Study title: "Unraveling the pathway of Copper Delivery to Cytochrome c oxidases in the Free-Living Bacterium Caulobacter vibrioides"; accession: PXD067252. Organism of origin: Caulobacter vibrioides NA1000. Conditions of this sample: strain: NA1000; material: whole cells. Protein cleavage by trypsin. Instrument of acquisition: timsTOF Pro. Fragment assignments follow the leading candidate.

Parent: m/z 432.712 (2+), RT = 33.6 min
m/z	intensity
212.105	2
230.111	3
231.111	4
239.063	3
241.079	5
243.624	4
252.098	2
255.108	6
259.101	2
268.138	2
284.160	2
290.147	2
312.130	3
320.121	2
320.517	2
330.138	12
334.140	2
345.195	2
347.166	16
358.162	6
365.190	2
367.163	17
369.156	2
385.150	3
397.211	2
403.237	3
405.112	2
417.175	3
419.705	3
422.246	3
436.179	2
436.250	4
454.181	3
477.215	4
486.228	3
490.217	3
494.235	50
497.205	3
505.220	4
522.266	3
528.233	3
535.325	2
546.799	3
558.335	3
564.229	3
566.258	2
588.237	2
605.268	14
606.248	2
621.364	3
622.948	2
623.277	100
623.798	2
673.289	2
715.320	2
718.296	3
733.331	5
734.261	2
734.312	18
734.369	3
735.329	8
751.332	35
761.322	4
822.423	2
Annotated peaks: y2 +DR 290.15, y3 +G 347.17, y4 +F 494.24, y5 +E 623.28, y6 +Q 751.33, y3-NH3 330.14, y5-H2O 605.27, y5-NH3 606.25, y6-H2O 733.33, y6-NH3 734.31, y6-H2O(2+) 367.16, internal-FGD 320.12, internal-EFG 334.14
Interpretation: LQEFGDR
Posterior probability: 99%
Other candidates: none
Modifications: none
Cleavages seen: 5 of 6
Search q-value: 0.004
Precursor neutral mass: 863.409 Da